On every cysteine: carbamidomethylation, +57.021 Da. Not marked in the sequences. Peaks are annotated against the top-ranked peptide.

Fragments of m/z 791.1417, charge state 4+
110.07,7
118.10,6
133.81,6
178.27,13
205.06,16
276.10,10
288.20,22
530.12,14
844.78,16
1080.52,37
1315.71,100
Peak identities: 288.20 -> y2+, 1080.52 -> y10+, 205.06 -> b2+, 276.10 -> b3+, 110.07 -> Imm-H
Top hit: M[Oxidation]GANIEVDEGTATIKPSTLHGAEVYASDLR [0.60]
Observed mass: 3160.538 Da

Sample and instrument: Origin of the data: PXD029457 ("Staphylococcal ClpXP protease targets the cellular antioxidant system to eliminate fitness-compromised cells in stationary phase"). This one is from Staphylococcus aureus. 100 µg protein reduced (DTT), alkylated (iodoacetamide), trypsin digested, C18 cleaned; 500 ng on 50 cm PepMap C18 nanoLC, 155 min gradient; Orbitrap Fusion Lumos DDA, HCD, MS1 120k, MS2 30k. The digesting enzyme was trypsin. The experiment used Orbitrap Fusion Lumos as its mass spectrometer.